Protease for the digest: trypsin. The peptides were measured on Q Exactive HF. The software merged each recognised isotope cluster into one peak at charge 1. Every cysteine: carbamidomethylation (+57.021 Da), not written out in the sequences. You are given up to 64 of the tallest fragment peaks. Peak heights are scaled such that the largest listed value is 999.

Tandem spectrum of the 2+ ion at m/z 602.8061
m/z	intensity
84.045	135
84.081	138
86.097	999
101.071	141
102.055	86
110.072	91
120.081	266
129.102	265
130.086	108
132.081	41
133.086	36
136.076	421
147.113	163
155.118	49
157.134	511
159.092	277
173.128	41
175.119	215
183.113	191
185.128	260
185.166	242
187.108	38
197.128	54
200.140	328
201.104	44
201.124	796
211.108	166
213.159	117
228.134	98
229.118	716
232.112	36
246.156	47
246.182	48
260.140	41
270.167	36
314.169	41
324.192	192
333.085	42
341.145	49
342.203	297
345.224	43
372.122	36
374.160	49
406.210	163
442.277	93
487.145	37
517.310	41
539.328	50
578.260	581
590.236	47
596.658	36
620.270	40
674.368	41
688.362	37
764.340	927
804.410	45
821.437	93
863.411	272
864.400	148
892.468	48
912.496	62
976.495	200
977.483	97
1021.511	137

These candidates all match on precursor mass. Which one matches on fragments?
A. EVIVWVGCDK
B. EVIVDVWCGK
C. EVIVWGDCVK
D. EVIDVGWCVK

Candidate C.

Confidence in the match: 0.99
Explained peaks:
* 84.045 = imm(E-H2O)
* 84.081 = imm(K-NH3)
* 86.097 = imm(L/I)
* 102.055 = a1
* 129.102 = y1-H2O
* 130.086 = y1-NH3
* 147.113 = y1
* 159.092 = imm(W)
* 185.166 = VI-CO internal
* 201.124 = a2
* 211.108 = b2-H2O
* 213.159 = VI internal
* 229.118 = b2
* 246.182 = y2
* 324.192 = b3-H2O
* 333.085 = GDC internal
* 342.203 = b3
* 374.160 = y6-NH3++
* 406.210 = y3
* 578.260 = y5
* 764.340 = y6
* 863.411 = y7
* 976.495 = y8